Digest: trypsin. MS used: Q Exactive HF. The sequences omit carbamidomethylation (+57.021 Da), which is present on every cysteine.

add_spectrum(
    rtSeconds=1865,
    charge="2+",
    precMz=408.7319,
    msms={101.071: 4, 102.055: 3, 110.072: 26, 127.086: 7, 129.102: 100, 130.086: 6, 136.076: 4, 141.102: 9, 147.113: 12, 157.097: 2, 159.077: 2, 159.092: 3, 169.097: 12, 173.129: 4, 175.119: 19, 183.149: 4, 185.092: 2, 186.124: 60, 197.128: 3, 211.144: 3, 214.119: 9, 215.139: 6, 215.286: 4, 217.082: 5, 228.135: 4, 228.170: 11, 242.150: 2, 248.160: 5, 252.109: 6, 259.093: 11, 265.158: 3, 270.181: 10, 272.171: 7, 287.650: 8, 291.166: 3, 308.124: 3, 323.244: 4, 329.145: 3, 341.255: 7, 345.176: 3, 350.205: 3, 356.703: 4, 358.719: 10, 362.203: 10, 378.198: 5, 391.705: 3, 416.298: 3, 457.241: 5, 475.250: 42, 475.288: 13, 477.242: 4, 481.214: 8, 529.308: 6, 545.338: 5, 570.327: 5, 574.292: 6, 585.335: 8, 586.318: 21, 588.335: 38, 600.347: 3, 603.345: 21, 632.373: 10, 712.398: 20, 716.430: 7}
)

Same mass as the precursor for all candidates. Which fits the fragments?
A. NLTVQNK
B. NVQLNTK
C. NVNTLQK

B, which is NVQLNTK. Count the b and y ions that match: 2 for A, 6 for B and 3 for C.

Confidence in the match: 99%
Ion assignments: 147.113 is y1, 248.160 is y2, 362.203 is y3, 475.288 is y4, 603.345 is y5, 214.119 is b2, 129.102 is y1-H2O, 130.086 is y1-NH3, 345.176 is y3-NH3, 585.335 is y5-H2O, 586.318 is y5-NH3, 186.124 is a2, 457.241 is internal-QLNT, 101.071 is imm. Q
Likely interfering peptide: HQTNISELKR, 3+, precursor 409.23. Ions: 175.119 is y1, 416.298 is y3, 481.214 is b4, 545.338 is y4, 632.373 is y5